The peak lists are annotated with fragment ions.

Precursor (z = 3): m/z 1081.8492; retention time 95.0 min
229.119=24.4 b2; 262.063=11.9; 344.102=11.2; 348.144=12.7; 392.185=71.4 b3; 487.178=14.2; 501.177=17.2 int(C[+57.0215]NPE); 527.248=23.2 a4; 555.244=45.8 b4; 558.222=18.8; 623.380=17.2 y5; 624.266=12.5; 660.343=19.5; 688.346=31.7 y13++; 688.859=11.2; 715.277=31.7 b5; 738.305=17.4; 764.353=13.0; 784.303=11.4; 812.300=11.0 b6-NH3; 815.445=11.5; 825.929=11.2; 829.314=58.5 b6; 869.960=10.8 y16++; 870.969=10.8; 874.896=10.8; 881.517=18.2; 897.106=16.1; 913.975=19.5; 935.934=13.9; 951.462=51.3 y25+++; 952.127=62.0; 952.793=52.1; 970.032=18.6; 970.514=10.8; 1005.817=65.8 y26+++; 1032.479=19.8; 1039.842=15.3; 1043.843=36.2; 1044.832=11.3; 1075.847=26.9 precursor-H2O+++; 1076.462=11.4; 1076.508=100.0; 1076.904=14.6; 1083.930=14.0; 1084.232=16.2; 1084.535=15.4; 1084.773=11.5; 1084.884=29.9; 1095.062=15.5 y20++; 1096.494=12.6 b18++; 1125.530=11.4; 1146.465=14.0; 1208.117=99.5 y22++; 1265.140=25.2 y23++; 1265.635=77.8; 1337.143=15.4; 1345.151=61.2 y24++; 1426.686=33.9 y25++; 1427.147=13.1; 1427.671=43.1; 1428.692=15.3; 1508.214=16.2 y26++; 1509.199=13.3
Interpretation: DLYYC[+57.0215]NPESYLSHLIGHEGDGSLLSYLK
Estimated confidence: possible
Not ruled out: DIYYC[+57.0215]NPESYLSHLIGHEGDGSLLSYLK - unlikely
Observed mass: 3242.526 Da

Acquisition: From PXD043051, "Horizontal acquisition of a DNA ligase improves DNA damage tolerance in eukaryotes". Source organism: Adineta vaga. The sample: material: whole animal soluble protein extract. Digestion of the proteins employed trypsin. The spectra were recorded on timsTOF Pro.